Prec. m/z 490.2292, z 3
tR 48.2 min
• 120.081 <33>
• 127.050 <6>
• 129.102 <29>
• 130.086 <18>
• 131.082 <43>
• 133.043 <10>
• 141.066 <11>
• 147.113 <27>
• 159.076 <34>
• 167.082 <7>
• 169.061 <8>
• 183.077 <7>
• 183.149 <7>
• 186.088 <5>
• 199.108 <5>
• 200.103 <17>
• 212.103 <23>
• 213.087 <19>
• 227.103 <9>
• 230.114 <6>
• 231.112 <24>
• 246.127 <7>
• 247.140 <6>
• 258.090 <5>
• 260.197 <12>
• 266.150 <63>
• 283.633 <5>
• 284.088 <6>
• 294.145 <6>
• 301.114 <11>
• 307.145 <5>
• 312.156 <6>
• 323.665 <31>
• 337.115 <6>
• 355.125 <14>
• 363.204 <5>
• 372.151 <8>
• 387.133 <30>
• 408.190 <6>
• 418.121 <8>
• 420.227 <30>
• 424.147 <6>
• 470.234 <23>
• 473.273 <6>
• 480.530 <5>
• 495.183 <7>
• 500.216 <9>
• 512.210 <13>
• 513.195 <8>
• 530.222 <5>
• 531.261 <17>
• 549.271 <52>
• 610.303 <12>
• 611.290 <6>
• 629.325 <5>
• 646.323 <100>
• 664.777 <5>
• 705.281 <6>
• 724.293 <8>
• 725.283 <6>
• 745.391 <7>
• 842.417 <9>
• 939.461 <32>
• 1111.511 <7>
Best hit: ASAQGDPD(-h2o)VPEC(cam)LK (0.90)
Formula: C61H97N17O23S
Theoretical neutral mass: 1467.6664 Da
Error: -0.4 ppm
Bonds covered: 10 of 13
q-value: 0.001
Neutral mass: 1467.666 Da
Ion assignments: 129.102 -> y1-H2O, 130.086 -> y1-NH3, 131.082 -> a2, 133.043 -> Imm-C(cam), 141.066 -> b2-H2O, 147.113 -> y1, 159.076 -> b2, 186.088 -> internal QG, 199.108 -> internal PE-CO, 200.103 -> internal AQ, 212.103 -> b3-H2O, 213.087 -> internal DP, 227.103 -> internal PE, 230.114 -> b3, 260.197 -> y2, 294.145 -> internal PD(-h2o)V, 301.114 -> internal QGD, 323.665 -> y5++, 372.151 -> internal AQGD, 387.133 -> internal PEC(cam), 420.227 -> y3, 470.234 -> y8++, 500.216 -> internal PEC(cam)L, 512.210 -> b6-H2O, 513.195 -> b6-NH3, 530.222 -> b6, 531.261 -> y4-H2O, 549.271 -> y4, 646.323 -> y5, 724.293 -> b8, 745.391 -> y6, 939.461 -> y8, 1111.511 -> y10

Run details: Peptides were generated by digestion with trypsin. Tandem mass spectra were obtained on Orbitrap Exploris 480 by means of HCD fragmentation.